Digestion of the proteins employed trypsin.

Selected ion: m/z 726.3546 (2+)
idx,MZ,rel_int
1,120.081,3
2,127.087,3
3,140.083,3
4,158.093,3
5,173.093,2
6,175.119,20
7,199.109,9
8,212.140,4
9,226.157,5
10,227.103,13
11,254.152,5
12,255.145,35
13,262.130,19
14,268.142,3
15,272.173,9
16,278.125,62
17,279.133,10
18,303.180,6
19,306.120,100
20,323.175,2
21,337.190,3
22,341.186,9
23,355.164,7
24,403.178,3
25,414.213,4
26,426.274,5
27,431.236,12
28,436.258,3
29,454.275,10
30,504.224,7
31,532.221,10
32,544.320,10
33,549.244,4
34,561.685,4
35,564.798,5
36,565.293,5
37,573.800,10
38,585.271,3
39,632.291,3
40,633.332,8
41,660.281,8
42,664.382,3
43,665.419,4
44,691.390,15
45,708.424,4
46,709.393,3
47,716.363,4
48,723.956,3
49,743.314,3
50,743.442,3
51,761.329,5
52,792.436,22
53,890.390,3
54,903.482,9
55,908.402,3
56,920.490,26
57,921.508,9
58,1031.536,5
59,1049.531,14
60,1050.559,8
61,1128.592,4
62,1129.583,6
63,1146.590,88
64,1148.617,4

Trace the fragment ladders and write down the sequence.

The precursor's neutral mass is 1450.695 Da, given m/z 726.3546 and charge 2+.

y-ion ladder, read starting at the C-terminus, from H2O plus a proton (19.018):
y1 175.119: +156.101 = R
y2 303.180: +128.061 = Q
y3 431.236: +128.056 = Q
y4 544.320: +113.084 = L/I
y5 691.390: +147.070 = F
y6 792.436: +101.046 = T
y7 920.490: +128.054 = Q
y8 1049.531: +129.041 = E
y9 1146.590: +97.059 = P
Difference between MH+ and the last y ion: 305.11 = an unassigned stretch

The b ions, taken from the N-terminus, build up from a proton (1.007):
b ion 306.120: +305.113 = an unassigned stretch
b ion 403.178: +97.058 = P
b ion 532.221: +129.043 = E
b ion 660.281: +128.060 = Q
b ion 761.329: +101.048 = T
b ion 908.402: +147.073 = F

Sequence with mass gaps: (305.113 Da)PEQTFLQQR. Each L may be isoleucine.

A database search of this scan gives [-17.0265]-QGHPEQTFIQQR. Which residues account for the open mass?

305.113 Da is [-17.0265]-QGH, whose residues add up to 305.112.
Total: 1450.695 Da calculated, 1450.695 Da from the precursor.

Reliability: near certain, 99%
Assigned peaks:
175.119 y1
303.180 y2
431.236 y3
544.320 y4
691.390 y5
792.436 y6
920.490 y7
1049.531 y8
1146.590 y9
573.800 y9^2
306.120 b3
403.178 b4
532.221 b5
660.281 b6
761.329 b7
908.402 b8
158.093 y1-NH3
414.213 y3-NH3
903.482 y7-NH3
1031.536 y8-H2O
1128.592 y9-H2O
1129.583 y9-NH3
564.798 y9-H2O^2
565.293 y9-NH3^2
633.332 y10-H2O^2
743.314 b7-H2O
890.390 b8-H2O
278.125 a3
504.224 a5
199.109 int. PE-CO
227.103 int. PE
355.164 int. PEQ
716.363 int. PEQTFI
120.081 imm F